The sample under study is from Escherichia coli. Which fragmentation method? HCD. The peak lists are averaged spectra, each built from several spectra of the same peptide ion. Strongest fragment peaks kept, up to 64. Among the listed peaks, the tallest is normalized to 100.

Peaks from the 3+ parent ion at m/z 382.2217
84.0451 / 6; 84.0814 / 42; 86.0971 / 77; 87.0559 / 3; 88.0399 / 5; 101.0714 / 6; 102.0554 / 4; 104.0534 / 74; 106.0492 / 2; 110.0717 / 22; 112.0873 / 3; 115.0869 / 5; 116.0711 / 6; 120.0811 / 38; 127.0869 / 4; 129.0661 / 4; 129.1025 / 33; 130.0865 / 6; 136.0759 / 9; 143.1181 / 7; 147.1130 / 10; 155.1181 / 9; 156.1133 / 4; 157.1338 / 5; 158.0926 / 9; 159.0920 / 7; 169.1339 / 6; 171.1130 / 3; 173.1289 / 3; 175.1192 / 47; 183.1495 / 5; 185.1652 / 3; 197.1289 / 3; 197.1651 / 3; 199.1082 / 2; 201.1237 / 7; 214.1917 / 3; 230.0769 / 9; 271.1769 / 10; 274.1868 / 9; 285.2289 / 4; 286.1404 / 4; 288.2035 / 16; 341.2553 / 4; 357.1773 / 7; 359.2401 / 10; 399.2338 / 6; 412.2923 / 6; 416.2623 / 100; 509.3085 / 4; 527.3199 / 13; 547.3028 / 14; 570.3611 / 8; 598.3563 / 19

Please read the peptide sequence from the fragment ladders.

The precursor, m/z 382.2217 with charge state 3+, has neutral mass 1143.643 Da.

y ions read from the C-terminal end; the starting point is water plus a proton (19.018):
y1 175.1192: +156.1014 = R
y2 288.2035: +113.0843 = L/I
y3 359.2401: +71.0366 = A
y4 416.2623: +57.0222 = G
y5 547.3028: +131.0405 = M
Final y -> MH+: 597.35 = residues left unassigned

b ladder from the N-terminus, baseline proton = 1.007:
b? 341.2553: +340.2480 = residues left unassigned
b? 412.2923: +71.0370 = A
b? 527.3199: +115.0276 = D
b? 598.3563: +71.0364 = A

Partial sequence: [gap 340.2480]ADAMGALR. Read L as L or I.

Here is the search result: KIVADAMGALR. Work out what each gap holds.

The gap of 340.2480 is KIV, calculated 340.247.
Calculated mass 1143.643 Da; observed 1143.643 Da.

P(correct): 99%
What each peak is:
y4	416.2623
L/I immonium	86.0971
M immonium	104.0534
y1	175.1192
K-NH3 immonium	84.0814
b6	598.3563
y2	288.2035
y5	547.3028
b5	527.3199
y3	359.2401
y2-NH3	271.1769
y1-NH3	158.0926
a6	570.3611
internal-VADA	357.1773
internal-VA-CO	143.1181
b4	412.2923
internal-GA-CO	101.0714
y4-NH3	399.2338
D immonium	88.0399
b3	341.2553
b5-H2O	509.3085
internal-GA	129.0661
internal-VAD	286.1404
R-NH3 immonium	112.0873
a2	214.1917
internal-VA	171.1130